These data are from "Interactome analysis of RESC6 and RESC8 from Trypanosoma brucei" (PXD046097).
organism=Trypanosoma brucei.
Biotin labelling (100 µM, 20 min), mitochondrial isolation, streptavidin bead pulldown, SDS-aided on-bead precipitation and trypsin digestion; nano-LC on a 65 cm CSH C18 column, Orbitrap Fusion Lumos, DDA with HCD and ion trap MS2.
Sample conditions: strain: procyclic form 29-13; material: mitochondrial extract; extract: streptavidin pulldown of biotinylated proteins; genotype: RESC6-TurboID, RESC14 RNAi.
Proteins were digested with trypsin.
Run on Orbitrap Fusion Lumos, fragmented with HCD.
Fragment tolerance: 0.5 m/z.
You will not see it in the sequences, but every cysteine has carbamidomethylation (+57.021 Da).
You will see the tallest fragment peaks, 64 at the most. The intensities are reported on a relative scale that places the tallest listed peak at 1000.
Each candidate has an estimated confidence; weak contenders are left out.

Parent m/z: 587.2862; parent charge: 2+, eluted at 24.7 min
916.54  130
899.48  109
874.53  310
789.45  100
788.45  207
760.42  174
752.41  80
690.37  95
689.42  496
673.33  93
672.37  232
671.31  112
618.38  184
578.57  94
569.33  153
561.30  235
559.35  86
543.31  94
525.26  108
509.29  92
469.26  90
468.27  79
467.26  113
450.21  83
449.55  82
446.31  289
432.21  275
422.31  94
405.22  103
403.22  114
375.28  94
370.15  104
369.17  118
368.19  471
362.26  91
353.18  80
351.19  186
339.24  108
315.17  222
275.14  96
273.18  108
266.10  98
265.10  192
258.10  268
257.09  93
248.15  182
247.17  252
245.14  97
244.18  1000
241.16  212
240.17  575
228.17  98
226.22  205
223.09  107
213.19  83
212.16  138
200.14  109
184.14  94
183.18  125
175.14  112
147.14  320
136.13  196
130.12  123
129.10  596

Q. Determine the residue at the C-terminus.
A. That is lysine (K).

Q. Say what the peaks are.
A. {"y1 +K": 147.14, "y2 +P": 244.18, "y3 +M": 375.28, "y4 +G": 432.21, "y5 +E": 561.30, "y6 +Q": 689.42, "y7 +V": 788.45, "y8 +Q": 916.54, "b2 +EQ": 258.10, "y1-H2O": 129.10, "y2-H2O": 226.22, "y5-H2O": 543.31, "y6-H2O": 671.31, "y6-NH3": 672.37, "y8-NH3": 899.48, "b2-H2O": 240.17, "b3-H2O": 368.19, "b4-H2O": 467.26, "p-H2O++": 578.57, "y6-NH3 13C": 673.33, "y6 13C": 690.37, "y7 13C": 789.45}

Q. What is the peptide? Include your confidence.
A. EQQVQEGMPK
Certainty: very strong, 99%

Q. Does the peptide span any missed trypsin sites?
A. Missed sites: 0.